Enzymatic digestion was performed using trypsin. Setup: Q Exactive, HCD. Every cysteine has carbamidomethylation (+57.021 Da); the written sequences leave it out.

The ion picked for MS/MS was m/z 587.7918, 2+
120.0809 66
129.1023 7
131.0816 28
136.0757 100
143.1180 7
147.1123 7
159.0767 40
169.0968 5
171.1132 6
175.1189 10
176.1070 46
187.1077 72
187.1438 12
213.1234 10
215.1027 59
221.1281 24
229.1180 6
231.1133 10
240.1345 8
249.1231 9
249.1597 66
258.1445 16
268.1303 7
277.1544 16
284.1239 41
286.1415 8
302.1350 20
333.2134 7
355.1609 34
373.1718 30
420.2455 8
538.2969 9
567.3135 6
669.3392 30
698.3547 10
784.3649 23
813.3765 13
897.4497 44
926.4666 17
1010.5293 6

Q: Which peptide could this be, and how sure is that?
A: FTLDMFSSVK (prob. 99%)

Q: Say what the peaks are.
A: 120.08: immonium F; 221.13: a2; 926.47: y8; 813.38: y7; 231.11: b2-18; 698.35: y6; 249.12: b2; 420.25: y4; 129.10: y1-18; 333.21: y3; 147.11: y1; 567.31: y5

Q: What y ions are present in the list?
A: y1, y3, y4, y5, y6, y7 and y8.

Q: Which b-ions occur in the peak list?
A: b2.

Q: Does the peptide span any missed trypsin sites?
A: The peptide contains none.

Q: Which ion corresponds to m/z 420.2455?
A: m/z: 420.2455 | Ion: y4 | Description: the last 4 residues (SSVK), charge 1+